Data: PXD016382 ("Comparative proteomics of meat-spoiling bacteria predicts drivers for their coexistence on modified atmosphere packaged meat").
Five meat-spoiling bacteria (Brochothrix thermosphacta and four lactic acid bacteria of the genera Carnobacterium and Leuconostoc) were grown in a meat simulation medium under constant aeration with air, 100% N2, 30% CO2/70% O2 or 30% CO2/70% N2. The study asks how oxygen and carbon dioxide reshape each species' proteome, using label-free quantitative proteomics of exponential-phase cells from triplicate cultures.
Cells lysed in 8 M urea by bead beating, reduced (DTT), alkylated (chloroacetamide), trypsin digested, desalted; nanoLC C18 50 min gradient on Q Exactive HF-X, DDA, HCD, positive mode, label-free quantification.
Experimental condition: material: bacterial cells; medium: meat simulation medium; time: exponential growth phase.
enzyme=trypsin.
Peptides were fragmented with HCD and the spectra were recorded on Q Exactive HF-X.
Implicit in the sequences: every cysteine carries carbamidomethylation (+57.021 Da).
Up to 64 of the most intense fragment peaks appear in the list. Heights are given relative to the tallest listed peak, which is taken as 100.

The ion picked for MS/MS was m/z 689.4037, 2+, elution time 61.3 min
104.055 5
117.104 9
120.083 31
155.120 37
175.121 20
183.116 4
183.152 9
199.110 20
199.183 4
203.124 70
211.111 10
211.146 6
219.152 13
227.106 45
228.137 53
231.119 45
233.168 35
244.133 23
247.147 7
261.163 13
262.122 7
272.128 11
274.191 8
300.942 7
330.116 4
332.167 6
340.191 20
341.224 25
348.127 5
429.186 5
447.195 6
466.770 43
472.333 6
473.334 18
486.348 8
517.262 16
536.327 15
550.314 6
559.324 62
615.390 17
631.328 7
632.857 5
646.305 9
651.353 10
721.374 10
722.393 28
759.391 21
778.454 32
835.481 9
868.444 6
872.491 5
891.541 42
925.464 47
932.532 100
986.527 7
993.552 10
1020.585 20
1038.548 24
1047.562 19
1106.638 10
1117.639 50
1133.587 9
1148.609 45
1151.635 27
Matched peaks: 175.121 -> y1 +R, 274.191 -> y2 +V, 486.348 -> y4 +VI, 615.390 -> y5 +E, 778.454 -> y6 +Y, 891.541 -> y7 +L, 1020.585 -> y8 +E, 1117.639 -> y9 +P, 559.324 -> y9(2+), 632.857 -> y10(2+) +F, 261.163 -> b2 +IF, 550.314 -> y9-H2O(2+), 233.168 -> a2, 340.191 -> internal PEL, 120.083 -> Imm-F
Match: IFPELYEVIVR
Posterior probability: 99%
PTMs: none; Elemental formula: C67H104N14O17; Monoisotopic mass: 1376.7704 Da; Mass error: +16.3 ppm; Matched intensity: 28%; Bonds covered: 9 of 10; Order taken from the database: V8-I9
Another precursor seems to contribute: VMTDPIADFLTR (2+, m/z 689.87): 231.119 -> b2, 332.167 -> b3, 447.195 -> b4, 536.327 -> y4, 651.353 -> y5, 722.393 -> y6, 835.481 -> y7, 932.532 -> y8, 1047.562 -> y9, 1148.609 -> y10